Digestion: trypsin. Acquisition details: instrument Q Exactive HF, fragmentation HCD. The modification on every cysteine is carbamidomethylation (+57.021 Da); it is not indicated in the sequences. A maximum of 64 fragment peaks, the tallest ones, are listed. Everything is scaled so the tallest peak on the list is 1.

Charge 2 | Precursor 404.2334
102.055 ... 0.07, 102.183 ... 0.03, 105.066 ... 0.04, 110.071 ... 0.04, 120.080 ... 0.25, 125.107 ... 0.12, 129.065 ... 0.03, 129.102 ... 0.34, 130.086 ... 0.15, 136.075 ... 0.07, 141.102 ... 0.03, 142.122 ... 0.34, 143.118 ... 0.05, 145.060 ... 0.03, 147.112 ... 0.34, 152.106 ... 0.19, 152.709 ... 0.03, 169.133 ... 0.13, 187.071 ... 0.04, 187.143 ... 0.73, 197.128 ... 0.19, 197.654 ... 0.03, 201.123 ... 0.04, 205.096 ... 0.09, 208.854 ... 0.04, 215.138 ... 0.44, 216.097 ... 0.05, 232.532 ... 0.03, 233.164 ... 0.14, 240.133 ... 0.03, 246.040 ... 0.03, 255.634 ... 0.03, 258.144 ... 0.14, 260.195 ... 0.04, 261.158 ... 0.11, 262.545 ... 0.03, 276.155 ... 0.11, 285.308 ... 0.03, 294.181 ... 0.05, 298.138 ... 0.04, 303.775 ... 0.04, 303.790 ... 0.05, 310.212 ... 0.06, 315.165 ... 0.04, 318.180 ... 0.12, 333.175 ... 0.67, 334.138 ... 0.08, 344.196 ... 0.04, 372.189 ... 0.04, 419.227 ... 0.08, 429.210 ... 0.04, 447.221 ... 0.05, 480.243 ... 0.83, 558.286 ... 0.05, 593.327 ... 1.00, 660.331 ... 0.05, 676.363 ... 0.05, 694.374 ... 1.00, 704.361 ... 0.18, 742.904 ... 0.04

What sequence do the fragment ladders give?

The precursor has m/z 404.2334 and charge 2+, which gives a neutral mass of 806.452 Da.

y series | from C-terminus | start H2O + H+ (19.018):
y1 147.112: +128.094 = K
y2 276.155: +129.043 = E
y3 333.175: +57.020 = G
y4 480.243: +147.068 = F
y5 593.327: +113.084 = L/I
y6 694.374: +101.047 = T
From the final y ion to the whole peptide (MH+): 113.09 = L/I

The spectrum is assigned to LTLFGEK, calculated mass 806.454 Da. These steps cannot tell L from I.

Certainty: secure, 99%
Annotation:
| m/z | ion |
|---|---|
| 147.112 | y1 |
| 276.155 | y2 |
| 333.175 | y3 |
| 480.243 | y4 |
| 593.327 | y5 |
| 694.374 | y6 |
| 215.138 | b2 |
| 129.102 | y1-H2O |
| 130.086 | y1-NH3 |
| 258.144 | y2-H2O |
| 315.165 | y3-H2O |
| 676.363 | y6-H2O |
| 197.128 | b2-H2O |
| 310.212 | b3-H2O |
| 187.143 | a2 |
| 187.071 | internal GE |
| 205.096 | internal FG |
| 233.164 | internal LF-CO |
| 261.158 | internal LF |
| 318.180 | internal LFG |
| 334.138 | internal FGE |
| 419.227 | internal TLFG |
| 447.221 | internal LFGE |
| 102.055 | immonium E |
| 120.080 | immonium F |